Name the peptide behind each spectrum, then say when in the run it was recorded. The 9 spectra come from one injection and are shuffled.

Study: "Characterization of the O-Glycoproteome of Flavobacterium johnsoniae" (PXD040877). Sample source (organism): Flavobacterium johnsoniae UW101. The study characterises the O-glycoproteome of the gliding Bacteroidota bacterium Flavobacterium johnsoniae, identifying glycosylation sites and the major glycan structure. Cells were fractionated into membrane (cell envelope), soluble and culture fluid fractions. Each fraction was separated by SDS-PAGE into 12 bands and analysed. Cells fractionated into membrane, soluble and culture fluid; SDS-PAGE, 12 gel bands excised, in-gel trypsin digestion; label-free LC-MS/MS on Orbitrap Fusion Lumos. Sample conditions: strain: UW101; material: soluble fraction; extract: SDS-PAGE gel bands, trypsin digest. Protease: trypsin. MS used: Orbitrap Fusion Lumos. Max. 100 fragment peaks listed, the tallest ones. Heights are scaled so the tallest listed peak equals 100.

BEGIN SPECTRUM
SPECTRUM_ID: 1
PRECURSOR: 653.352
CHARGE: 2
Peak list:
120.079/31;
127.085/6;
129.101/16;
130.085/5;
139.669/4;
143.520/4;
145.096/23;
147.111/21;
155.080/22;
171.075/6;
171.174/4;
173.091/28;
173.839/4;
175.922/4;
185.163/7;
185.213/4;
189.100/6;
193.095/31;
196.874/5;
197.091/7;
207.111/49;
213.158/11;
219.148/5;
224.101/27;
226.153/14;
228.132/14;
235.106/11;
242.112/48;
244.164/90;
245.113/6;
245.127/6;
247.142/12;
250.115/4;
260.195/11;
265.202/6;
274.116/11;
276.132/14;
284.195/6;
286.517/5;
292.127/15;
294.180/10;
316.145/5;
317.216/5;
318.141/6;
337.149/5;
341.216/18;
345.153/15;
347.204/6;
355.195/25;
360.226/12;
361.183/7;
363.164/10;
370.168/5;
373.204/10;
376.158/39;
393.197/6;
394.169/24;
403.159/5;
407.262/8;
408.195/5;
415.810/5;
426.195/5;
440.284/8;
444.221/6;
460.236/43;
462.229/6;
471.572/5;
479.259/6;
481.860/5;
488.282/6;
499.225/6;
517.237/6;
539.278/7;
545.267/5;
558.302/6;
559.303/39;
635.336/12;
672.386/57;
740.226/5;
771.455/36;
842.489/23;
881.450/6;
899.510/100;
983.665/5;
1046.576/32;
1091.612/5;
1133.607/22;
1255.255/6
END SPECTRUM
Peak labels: 147.11: y1 | 244.16: y2 | 373.20: y3 | 460.24: y4 | 559.30: y5 | 672.39: y6 | 771.46: y7 | 842.49: y8 | 899.51: y9 | 1046.58: y10 | 1133.61: y11 | 173.09: b2 | 129.10: y1-18 | 130.09: y1-17 | 226.15: y2-18 | 355.20: y3-18 | 558.30: y11-18^2+ | 155.08: b2-18 | 242.11: b3-18 | 517.24: b6-18 | 145.10: a2 | 185.16: int VL-28 | 207.11: int SF-28 | 213.16: int VL | 228.13: int GAV | 235.11: int SF | 274.12: int SFG-18 | 276.13: int FGA | 284.20: int AVL | 292.13: int SFG | 316.15: int VSE | 341.22: int GAVL | 363.16: int SFGA | 120.08: Imm-F
Sequence: ATSFGAVLVSEPK
Assignment confidence: near certain
Lower-ranked matches: none
Recorded at 33.2 min

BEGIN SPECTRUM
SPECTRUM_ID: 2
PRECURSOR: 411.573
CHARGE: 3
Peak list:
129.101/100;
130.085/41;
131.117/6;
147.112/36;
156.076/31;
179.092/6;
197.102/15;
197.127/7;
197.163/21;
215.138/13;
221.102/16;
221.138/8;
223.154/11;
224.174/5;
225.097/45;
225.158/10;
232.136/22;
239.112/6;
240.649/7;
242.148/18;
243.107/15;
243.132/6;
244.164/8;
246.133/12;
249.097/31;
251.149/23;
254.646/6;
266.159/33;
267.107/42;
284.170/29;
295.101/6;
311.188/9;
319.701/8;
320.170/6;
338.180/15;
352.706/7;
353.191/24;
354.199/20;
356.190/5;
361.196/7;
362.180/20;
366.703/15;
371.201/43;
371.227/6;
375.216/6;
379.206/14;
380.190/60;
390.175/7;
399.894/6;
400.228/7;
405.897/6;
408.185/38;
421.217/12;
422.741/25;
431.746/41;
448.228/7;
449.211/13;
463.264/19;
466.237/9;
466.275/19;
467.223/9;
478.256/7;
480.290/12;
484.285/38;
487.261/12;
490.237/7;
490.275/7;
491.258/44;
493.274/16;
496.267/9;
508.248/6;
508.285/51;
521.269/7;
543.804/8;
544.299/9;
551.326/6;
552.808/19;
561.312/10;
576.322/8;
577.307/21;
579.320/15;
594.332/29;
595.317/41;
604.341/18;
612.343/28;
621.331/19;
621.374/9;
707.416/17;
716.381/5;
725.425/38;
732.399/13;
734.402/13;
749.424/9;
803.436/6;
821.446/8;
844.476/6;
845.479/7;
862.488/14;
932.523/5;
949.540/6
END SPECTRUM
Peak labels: 147.11: y1 | 284.17: y2 | 371.20: y3 | 484.29: y4 | 612.34: y5 | 725.43: y6 | 862.49: y7 | 431.75: y7^2+ | 496.27: y8^2+ | 552.81: y9^2+ | 371.23: b3 | 508.29: b4 | 254.65: b4^2+ | 621.37: b5 | 311.19: b5^2+ | 749.42: b6 | 375.22: b6^2+ | 949.54: b8 | 543.80: b9^2+ | 129.10: y1-18 | 130.09: y1-17 | 266.16: y2-18 | 353.19: y3-18 | 466.28: y4-18 | 594.33: y5-18 | 595.32: y5-17 | 707.42: y6-18 | 844.48: y7-18 | 422.74: y7-18^2+ | 487.26: y8-18^2+ | 544.30: y9-17^2+ | 224.17: b2-18 | 225.16: b2-17 | 354.20: b3-17 | 490.28: b4-18 | 491.26: b4-17 | 246.13: b4-17^2+ | 604.34: b5-17 | 732.40: b6-17 | 366.70: b6-17^2+ | 845.48: b7-17 | 932.52: b8-17 | 480.29: a4 | 405.90: parent-17^3+ | 197.10: int SH-28 | 215.14: int LE-28 | 223.15: int HL-28 | 225.10: int SH | 239.11: int EH-28 | 242.15: int LQ | 243.13: int LE | 249.10: int EH-18 | 251.15: int HL | 267.11: int EH | 320.17: int ISH-18 | 338.18: int ISH | 362.18: int LEH-18 | 379.21: int HLQ | 380.19: int LEH | 466.24: int QISH | 493.27: int LEHL | 508.25: int EHLQ
Sequence: KLEHLQISHK
Assignment confidence: near certain
Lower-ranked matches: none
Recorded at 19.6 min

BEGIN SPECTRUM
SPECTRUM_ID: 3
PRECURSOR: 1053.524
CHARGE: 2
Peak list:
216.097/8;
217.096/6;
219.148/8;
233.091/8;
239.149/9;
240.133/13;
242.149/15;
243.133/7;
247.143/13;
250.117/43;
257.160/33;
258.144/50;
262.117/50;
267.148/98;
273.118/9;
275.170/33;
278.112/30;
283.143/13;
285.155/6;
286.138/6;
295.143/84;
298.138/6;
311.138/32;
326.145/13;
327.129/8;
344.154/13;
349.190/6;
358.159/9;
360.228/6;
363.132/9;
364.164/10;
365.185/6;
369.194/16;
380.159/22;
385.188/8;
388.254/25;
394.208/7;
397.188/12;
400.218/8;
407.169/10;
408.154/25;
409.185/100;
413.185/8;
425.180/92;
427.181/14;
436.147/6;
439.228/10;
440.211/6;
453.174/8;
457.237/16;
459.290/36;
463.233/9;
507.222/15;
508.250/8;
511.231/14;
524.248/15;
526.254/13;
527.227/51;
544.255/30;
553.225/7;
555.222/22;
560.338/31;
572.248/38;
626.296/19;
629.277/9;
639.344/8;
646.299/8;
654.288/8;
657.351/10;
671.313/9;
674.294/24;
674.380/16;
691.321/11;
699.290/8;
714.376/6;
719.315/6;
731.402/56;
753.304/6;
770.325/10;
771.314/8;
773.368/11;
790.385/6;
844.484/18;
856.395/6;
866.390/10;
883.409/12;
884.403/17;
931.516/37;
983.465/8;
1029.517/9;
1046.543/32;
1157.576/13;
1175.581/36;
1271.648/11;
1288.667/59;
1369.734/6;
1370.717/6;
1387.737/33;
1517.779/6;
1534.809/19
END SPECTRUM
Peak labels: 275.17: y2 | 388.25: y3 | 459.29: y4 | 560.34: y5 | 674.38: y6 | 731.40: y7 | 844.48: y8 | 931.52: y9 | 1046.54: y10 | 1175.58: y11 | 1288.67: y12 | 1387.74: y13 | 1534.81: y14 | 295.14: b2 | 409.19: b3 | 572.25: b4 | 719.32: b5 | 257.16: y2-18 | 258.14: y2-17 | 657.35: y6-17 | 714.38: y7-17 | 1029.52: y10-17 | 1157.58: y11-18 | 1271.65: y12-17 | 1369.73: y13-18 | 1370.72: y13-17 | 1517.78: y14-17 | 555.22: b4-17 | 267.15: a2 | 544.26: a4 | 691.32: a5 | 216.10: int NT | 219.15: int FV-28 | 242.15: int IQ | 243.13: int LE | 247.14: int FV | 250.12: int NY-28 | 262.12: int FN | 273.12: int GNT | 278.11: int NY | 283.14: int YF-28 | 285.16: int LGN | 311.14: int YF | 344.15: int GNTA | 358.16: int LED | 360.23: int FVL | 400.22: int NTAI | 425.18: int FNY | 524.25: int NYFV
Sequence: FFNYFVLEDSLGNTAIQK
Assignment confidence: near certain
Lower-ranked matches: none
Recorded at 44.3 min

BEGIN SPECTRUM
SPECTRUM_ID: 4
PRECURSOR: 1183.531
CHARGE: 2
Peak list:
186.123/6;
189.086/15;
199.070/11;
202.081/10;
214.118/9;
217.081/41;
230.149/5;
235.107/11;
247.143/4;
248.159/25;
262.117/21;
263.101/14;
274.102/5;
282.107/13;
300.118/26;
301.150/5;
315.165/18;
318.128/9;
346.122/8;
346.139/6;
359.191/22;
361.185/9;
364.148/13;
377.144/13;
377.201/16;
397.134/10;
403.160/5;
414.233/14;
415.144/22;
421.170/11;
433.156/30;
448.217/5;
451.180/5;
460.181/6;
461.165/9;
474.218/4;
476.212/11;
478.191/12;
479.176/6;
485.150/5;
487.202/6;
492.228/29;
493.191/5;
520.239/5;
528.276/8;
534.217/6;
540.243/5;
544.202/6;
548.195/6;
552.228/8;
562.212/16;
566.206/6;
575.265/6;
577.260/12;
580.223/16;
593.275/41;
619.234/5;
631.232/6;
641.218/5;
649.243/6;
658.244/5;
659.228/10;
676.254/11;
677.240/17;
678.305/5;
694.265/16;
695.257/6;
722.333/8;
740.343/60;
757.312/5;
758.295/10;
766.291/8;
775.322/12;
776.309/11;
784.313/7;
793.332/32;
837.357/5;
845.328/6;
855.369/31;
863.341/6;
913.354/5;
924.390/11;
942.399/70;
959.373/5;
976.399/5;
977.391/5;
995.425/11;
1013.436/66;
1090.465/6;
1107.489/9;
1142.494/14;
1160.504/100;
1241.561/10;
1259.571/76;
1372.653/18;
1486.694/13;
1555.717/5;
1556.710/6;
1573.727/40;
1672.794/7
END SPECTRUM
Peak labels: 248.16: y2 | 377.20: y3 | 492.23: y4 | 593.28: y5 | 740.34: y6 | 855.37: y7 | 942.40: y8 | 1013.44: y9 | 1160.50: y10 | 1259.57: y11 | 1372.65: y12 | 1486.69: y13 | 1573.73: y14 | 1672.79: y15 | 217.08: b2 | 318.13: b3 | 433.16: b4 | 580.22: b5 | 694.27: b6 | 793.33: b7 | 1107.49: b10 | 230.15: y2-18 | 359.19: y3-18 | 474.22: y4-18 | 575.27: y5-18 | 722.33: y6-18 | 837.36: y7-18 | 924.39: y8-18 | 995.43: y9-18 | 1142.49: y10-18 | 1241.56: y11-18 | 1555.72: y14-18 | 1556.71: y14-17 | 199.07: b2-18 | 300.12: b3-18 | 415.14: b4-18 | 562.21: b5-18 | 676.25: b6-18 | 677.24: b6-17 | 775.32: b7-18 | 776.31: b7-17 | 863.34: b8-17 | 976.40: b9-18 | 1090.47: b10-17 | 189.09: a2 | 552.23: a5 | 186.12: int NV-28 | 202.08: int SN | 214.12: int NV | 235.11: int DF-28 | 247.14: int VF | 262.12: int FN | 263.10: int DF | 274.10: int ASD | 301.15: int NVS | 315.17: int SNI | 346.12: int TDE | 346.14: int TDF-18 | 361.19: int FNV | 364.15: int TDF | 377.14: int DFN | 414.23: int VSNI | 421.17: int FASD | 448.22: int FNVS | 451.18: int SDFT | 476.21: int DFNV | 478.19: int TDFN | 479.18: int DFTD | 493.19: int FTDE
Sequence: DTTDFNVSNIVFASDFTDETK
Assignment confidence: near certain
Lower-ranked matches: none
Recorded at 47.4 min

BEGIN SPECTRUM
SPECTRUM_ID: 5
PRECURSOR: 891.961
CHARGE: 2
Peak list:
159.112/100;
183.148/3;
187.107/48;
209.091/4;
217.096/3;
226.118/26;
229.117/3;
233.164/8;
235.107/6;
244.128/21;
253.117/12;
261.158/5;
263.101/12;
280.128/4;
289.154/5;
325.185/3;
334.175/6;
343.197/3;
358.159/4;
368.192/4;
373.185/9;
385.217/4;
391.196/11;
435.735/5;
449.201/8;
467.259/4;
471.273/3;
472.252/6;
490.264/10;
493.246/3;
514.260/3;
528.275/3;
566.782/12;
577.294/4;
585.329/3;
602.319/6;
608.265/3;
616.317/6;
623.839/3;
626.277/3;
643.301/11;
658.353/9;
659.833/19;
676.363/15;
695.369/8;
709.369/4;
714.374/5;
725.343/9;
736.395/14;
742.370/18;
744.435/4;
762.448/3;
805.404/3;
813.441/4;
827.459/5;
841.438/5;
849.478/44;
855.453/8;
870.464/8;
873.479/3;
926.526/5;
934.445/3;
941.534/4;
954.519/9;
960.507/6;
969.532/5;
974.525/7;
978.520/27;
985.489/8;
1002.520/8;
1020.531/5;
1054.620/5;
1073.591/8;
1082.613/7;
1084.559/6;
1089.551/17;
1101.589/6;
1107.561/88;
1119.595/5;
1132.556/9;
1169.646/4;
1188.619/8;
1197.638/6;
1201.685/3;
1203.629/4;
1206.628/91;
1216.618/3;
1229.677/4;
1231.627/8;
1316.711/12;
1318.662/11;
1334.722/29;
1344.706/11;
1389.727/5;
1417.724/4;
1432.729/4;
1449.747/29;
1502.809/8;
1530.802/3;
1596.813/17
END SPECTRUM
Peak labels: 253.12: y2 | 736.40: y6 | 849.48: y7 | 978.52: y8 | 1107.56: y9 | 1206.63: y10 | 1334.72: y11 | 1449.75: y12 | 1596.81: y13 | 187.11: b2 | 334.18: b3 | 449.20: b4 | 577.29: b5 | 676.36: b6 | 805.40: b7 | 934.45: b8 | 1203.63: b10 | 602.32: b10^2+ | 1318.66: b11 | 659.83: b11^2+ | 1417.72: b12 | 709.37: b12^2+ | 1530.80: b13 | 235.11: y2-18 | 960.51: y8-18 | 1089.55: y9-18 | 1188.62: y10-18 | 1316.71: y11-18 | 1432.73: y12-17 | 658.35: b6-18 | 159.11: a2 | 1389.73: a12 | 1502.81: a13 | 229.12: int VE | 233.16: int LF-28 | 244.13: int DK | 261.16: int LF | 263.10: int FD | 343.20: int DKV | 358.16: int VEE | 385.22: int IRD | 391.20: int FDK | 490.26: int VFDK | 514.26: int EIRD | 528.28: int EEIR
Sequence: SVFDKVEEIRDVLFS
Assignment confidence: near certain
Lower-ranked matches: none
Recorded at 45.7 min

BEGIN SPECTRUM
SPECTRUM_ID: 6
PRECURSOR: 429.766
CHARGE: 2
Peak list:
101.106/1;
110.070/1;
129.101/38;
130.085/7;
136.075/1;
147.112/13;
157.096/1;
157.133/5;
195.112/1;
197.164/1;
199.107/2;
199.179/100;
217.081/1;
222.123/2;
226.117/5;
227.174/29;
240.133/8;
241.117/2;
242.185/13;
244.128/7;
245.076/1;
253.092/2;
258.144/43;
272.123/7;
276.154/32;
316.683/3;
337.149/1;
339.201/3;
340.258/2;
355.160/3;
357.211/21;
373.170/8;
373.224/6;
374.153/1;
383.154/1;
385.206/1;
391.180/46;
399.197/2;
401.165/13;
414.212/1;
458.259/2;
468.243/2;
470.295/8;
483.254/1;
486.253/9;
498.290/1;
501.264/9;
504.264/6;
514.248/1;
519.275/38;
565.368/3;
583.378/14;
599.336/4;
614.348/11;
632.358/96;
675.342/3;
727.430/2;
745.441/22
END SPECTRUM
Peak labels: 147.11: y1 | 276.15: y2 | 391.18: y3 | 519.28: y4 | 632.36: y5 | 316.68: y5^2+ | 745.44: y6 | 373.22: y6^2+ | 227.17: b2 | 340.26: b3 | 583.38: b5 | 129.10: y1-18 | 130.09: y1-17 | 258.14: y2-18 | 373.17: y3-18 | 374.15: y3-17 | 501.26: y4-18 | 614.35: y5-18 | 727.43: y6-18 | 565.37: b5-18 | 199.18: a2 | 217.08: int DE-28 | 242.19: int IK | 244.13: int KD | 245.08: int DE | 357.21: int IKD | 470.30: int IIKD | 486.25: int IKDE | 101.11: Imm-K
Sequence: LIIKDEK
Assignment confidence: near certain
Lower-ranked matches: none
Recorded at 21.0 min

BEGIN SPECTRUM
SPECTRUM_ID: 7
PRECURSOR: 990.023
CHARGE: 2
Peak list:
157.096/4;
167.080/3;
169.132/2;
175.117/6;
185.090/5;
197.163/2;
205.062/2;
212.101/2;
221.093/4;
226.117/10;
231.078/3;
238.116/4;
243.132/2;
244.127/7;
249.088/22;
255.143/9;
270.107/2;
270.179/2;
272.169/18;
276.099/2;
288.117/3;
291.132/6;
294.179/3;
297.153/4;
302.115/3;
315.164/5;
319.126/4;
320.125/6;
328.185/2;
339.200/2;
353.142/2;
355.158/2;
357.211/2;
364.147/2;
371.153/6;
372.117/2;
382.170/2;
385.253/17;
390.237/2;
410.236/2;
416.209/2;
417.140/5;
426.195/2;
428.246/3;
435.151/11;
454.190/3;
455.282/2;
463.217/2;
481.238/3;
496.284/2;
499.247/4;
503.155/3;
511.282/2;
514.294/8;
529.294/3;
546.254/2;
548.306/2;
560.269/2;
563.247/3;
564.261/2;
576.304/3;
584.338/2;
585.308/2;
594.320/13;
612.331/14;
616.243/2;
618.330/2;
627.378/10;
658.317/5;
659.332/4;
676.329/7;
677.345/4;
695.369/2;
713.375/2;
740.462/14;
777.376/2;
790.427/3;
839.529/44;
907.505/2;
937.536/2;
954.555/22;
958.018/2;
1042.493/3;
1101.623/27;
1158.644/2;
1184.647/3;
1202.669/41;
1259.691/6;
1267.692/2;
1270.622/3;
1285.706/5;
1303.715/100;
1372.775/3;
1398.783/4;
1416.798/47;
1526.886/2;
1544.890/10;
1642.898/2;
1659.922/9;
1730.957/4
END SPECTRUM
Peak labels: 175.12: y1 | 272.17: y2 | 385.25: y3 | 514.29: y4 | 627.38: y5 | 740.46: y6 | 839.53: y7 | 954.56: y8 | 1101.62: y9 | 1202.67: y10 | 1303.72: y11 | 1416.80: y12 | 1544.89: y13 | 1659.92: y14 | 1730.96: y15 | 249.09: b2 | 320.13: b3 | 435.15: b4 | 563.25: b5 | 676.33: b6 | 777.38: b7 | 255.14: y2-17 | 496.28: y4-18 | 937.54: y8-17 | 1285.71: y11-18 | 1398.78: y12-18 | 1526.89: y13-18 | 1642.90: y14-17 | 907.51: y16-18^2+ | 185.09: b2-64 | 231.08: b2-18 | 302.12: b3-18 | 371.15: b4-64 | 417.14: b4-18 | 499.25: b5-64 | 612.33: b6-64 | 658.32: b6-18 | 713.38: b7-64 | 221.09: a2 | 958.02: parent-64^2+ | 243.13: int IE | 244.13: int DK | 270.11: int TAD-18 | 288.12: int TAD | 315.16: int ADK | 328.19: int DVL | 357.21: int DKL | 364.15: int TFD | 416.21: int TADK | 428.25: int ADKL | 455.28: int VLIE | 463.22: int TFDV
Sequence: M[+15.9949]TADKLTTFDVLIEIPR
Assignment confidence: near certain
Lower-ranked matches: none
Recorded at 40.7 min

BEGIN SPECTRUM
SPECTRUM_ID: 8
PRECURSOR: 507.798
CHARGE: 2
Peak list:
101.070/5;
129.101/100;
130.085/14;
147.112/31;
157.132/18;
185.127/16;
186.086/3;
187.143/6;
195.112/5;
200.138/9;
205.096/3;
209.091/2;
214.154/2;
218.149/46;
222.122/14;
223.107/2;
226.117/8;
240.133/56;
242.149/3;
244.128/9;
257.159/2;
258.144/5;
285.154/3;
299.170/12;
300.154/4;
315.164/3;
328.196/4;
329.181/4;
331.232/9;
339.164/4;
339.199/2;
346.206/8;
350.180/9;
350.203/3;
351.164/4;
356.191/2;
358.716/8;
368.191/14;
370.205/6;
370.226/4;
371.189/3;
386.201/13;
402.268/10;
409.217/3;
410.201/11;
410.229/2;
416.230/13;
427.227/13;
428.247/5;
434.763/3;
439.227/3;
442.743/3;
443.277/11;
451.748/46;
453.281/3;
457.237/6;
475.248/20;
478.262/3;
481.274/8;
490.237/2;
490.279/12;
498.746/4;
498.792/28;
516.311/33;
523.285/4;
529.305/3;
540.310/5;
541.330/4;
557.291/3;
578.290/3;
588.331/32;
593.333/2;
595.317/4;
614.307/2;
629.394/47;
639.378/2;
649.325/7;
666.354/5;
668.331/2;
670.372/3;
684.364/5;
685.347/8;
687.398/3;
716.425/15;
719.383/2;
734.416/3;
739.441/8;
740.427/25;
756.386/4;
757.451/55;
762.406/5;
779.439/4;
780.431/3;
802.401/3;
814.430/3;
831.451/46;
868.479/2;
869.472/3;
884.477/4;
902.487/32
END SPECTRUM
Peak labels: 147.11: y1 | 218.15: y2 | 331.23: y3 | 402.27: y4 | 516.31: y5 | 629.39: y6 | 757.45: y7 | 443.28: y8^2+ | 258.14: b2 | 386.20: b3 | 684.36: b6 | 868.48: b8 | 129.10: y1-18 | 130.09: y1-17 | 200.14: y2-18 | 740.43: y7-17 | 434.76: y8-17^2+ | 240.13: b2-18 | 368.19: b3-18 | 481.27: b4-18 | 595.32: b5-18 | 666.35: b6-18 | 779.44: b7-18 | 498.79: parent-18^2+ | 299.17: int INA | 356.19: int QIN | 370.21: int NAIA | 427.23: int QINA | 101.07: Imm-Q
Sequence: EKQINAIAK
Assignment confidence: near certain
Lower-ranked matches: none
Likely interfering peptide: IADKIEQAK, 2+, precursor 508.29. Ions: 185.13: b2 | 300.15: b3 | 346.21: y3 | 428.25: b4 | 475.25: y4 | 541.33: b5 | 588.33: y5 | 670.37: b6 | 716.43: y6 | 831.45: y7 | 869.47: b8 | 902.49: y8
Recorded at 19.6 min

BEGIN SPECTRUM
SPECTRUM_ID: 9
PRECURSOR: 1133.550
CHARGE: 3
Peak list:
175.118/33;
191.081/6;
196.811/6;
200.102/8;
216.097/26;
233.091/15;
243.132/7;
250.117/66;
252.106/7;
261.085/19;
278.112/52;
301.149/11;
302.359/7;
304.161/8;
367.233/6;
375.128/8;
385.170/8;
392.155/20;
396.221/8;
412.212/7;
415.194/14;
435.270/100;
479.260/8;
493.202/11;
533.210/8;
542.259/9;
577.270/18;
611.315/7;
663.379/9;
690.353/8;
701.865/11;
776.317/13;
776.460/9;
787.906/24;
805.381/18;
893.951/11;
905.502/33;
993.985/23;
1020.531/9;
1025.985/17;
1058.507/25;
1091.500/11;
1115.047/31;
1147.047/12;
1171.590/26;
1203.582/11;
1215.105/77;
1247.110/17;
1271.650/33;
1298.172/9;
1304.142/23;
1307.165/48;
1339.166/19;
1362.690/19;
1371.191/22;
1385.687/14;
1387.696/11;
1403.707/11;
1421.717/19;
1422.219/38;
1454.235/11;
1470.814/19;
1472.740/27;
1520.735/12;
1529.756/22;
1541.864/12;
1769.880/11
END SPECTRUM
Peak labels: 175.12: y1 | 435.27: y3 | 663.38: y5 | 776.46: y6 | 905.50: y7 | 1020.53: y8 | 701.87: y11^2+ | 787.91: y13^2+ | 1025.99: y17^2+ | 1147.05: y19^2+ | 1203.58: y20^2+ | 1247.11: y21^2+ | 1339.17: y23^2+ | 278.11: b2 | 392.16: b3 | 493.20: b4 | 1385.69: y11-17 | 993.99: y17-64^2+ | 1115.05: y19-64^2+ | 1171.59: y20-64^2+ | 1215.11: y21-64^2+ | 1307.17: y23-64^2+ | 261.09: b2-17 | 375.13: b3-17 | 776.32: b7-17 | 250.12: a2 | 301.15: int TQA
Sequence: NYNTTQALSIIEAEM[+15.9949]EATPERDEILDFIR
Assignment confidence: near certain
Lower-ranked matches: none
Recorded at 45.0 min